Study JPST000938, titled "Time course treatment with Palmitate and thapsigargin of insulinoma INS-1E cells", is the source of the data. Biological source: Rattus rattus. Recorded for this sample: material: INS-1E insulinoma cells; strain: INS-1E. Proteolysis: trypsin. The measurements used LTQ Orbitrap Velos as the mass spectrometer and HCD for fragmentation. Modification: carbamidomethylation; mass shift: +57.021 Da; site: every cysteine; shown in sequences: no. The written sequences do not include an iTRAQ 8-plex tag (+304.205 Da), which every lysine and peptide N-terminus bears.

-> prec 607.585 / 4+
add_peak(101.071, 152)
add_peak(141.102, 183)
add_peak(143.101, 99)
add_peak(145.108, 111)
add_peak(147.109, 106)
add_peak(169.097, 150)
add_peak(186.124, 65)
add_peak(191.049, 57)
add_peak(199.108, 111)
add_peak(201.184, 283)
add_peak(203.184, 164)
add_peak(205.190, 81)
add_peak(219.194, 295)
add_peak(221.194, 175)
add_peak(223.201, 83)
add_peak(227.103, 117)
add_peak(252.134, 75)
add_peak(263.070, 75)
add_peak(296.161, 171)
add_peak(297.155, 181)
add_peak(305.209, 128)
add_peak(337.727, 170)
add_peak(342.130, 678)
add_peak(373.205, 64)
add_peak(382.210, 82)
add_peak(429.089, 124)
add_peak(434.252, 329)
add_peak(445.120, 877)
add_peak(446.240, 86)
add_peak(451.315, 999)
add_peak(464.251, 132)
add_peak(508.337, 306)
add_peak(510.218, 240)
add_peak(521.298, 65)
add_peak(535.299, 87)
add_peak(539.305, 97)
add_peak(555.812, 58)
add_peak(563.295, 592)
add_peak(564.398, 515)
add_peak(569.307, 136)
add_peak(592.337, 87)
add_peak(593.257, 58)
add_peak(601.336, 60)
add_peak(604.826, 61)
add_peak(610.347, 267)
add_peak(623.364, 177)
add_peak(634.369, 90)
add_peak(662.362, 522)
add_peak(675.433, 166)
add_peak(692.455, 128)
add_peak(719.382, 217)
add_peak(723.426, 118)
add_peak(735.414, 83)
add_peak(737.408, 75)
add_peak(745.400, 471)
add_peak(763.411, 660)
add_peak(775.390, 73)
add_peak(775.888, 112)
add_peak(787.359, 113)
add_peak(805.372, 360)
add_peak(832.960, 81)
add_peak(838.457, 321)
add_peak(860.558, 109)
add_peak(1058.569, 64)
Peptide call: EEVTPPTPAPEDPAQLK (99%)
Modified residues: only the fixed ones; Intensity explained: 51%; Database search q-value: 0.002; Protein: Protein LYRIC (Mtdh, Q9Z1W6); Residues: 90-106; Order not fixed by the main ion series: P5-T7, P8-A9, P10-A14
Peak labels: y1 = 451.315 | y2 = 564.398 | y3 = 692.455 | y8^2+ = 601.336 | y13^2+ = 832.960 | b1 = 434.252 | b2 = 563.295 | b3 = 662.362 | b4 = 763.411 | b7 = 1058.569 | y3-NH3 = 675.433 | y8-H2O^2+ = 592.337 | b4-H2O = 745.400 | a2 = 535.299 | a3 = 634.369 | a4 = 735.414 | TPP internal = 296.161 | PAQ internal = 297.155 | PED internal = 342.130 | PPTPA internal = 464.251 | PAPED internal = 510.218 | imm Q = 101.071 | whole tag = 305.209